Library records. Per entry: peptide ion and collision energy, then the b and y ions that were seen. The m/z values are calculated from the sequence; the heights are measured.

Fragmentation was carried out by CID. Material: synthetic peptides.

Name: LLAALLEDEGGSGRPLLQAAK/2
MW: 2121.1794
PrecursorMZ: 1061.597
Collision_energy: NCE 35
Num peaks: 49
298.21 10 b3+
369.25 160 b4+
417.25 80 y4+
482.33 200 b5+
530.33 90 y5+
549.32 10 y11++
577.84 30 y12++
595.42 160 b6+
642.36 80 y13++
643.41 30 y6+
691.87 40 b14++
699.87 60 y14++
724.46 120 b7+
740.47 500 y7+
764.39 50 y15++
796.94 30 b16++
820.93 220 y16++
839.49 240 b8+
853.48 20 b17++
877.48 240 y17++
896.57 130 y8+
912.99 200 y18++
917.51 70 b18++
948.51 240 y19++
953.03 90 b19++
953.59 340 y9+
968.53 100 b9+
988.54 20 b20++
1005.05 50 y20++
1025.55 50 b10+
1040.62 200 y10+
1082.57 30 b11+
1097.64 240 y11+
1154.66 709 y12+
1169.60 30 b12+
1226.63 20 b13+
1283.71 949 y13+
1382.73 999 b14+
1398.73 549 y14+
1479.78 40 b15+
1527.78 529 y15+
1592.86 150 b16+
1640.86 330 y16+
1705.95 250 b17+
1753.94 80 y17+
1824.98 20 y18+
1834.01 140 b18+
1905.04 70 b19+
1976.08 40 b20+

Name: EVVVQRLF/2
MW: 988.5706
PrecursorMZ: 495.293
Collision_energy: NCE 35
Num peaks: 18
166.09 230 y1+
229.12 160 b2+
279.17 100 y2+
282.17 90 y4++
328.19 150 b3+
331.70 240 y5++
356.21 50 b6++
381.24 589 y6++
412.75 380 b7++
427.26 90 b4+
430.77 30 y7++
435.27 579 y3+
555.31 40 b5+
563.33 999 y4+
662.40 669 y5+
711.41 80 b6+
761.47 490 y6+
824.50 250 b7+